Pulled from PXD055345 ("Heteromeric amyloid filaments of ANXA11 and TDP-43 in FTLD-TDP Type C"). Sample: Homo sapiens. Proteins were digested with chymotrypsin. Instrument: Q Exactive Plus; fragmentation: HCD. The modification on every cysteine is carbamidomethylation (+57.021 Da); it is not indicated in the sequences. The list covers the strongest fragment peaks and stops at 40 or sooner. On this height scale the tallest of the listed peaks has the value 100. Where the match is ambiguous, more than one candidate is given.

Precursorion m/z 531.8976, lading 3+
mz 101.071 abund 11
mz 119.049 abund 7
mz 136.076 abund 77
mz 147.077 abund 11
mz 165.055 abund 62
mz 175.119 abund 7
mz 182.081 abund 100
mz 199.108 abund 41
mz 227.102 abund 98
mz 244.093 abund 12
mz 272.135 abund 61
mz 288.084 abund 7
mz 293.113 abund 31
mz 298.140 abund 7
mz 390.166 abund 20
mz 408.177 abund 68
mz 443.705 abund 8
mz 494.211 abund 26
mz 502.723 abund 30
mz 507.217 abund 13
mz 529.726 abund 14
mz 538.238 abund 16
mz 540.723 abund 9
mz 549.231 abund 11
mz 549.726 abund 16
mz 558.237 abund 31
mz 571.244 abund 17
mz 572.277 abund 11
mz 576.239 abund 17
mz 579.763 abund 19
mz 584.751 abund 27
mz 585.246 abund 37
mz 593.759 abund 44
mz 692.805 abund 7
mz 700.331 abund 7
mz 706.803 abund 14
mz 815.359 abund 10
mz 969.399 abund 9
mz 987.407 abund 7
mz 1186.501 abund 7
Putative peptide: RN[Deamidated]GKDQDGDQAPEY (confidence 0.98)
Mods: deamidation on N2
Elemental formula: C64H96N20O28
Intensity explained: 77%
Bonds covered: 8 of 13
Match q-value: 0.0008
From protein: Myelin-oligodendrocyte glycoprotein (MOG, Q16653)
Location: 81-94
Taxon: Homo sapiens
Order not fixed by the main ion series: R1-N2, G3-D5, G8-D9, P12-E13
Annotated peaks:
182.08	y1
227.10	PE internal
136.08	immonium Y
408.18	y3
272.14	b2
593.76	b11 2+
199.11	PE-CO internal
585.25	b11-NH3 2+
293.11	y2-H2O
558.24	b10 2+
584.75	b11-H2O 2+
494.21	b9 2+
390.17	y3-H2O
549.73	b10-NH3 2+
706.80	b13 2+
244.09	DQ internal
572.28	b5
549.23	b10-H2O 2+
101.07	immonium Q
815.36	b7
969.40	b9-H2O
298.14	APE internal
987.41	b9
1186.50	b11
288.08	DGD internal
700.33	b6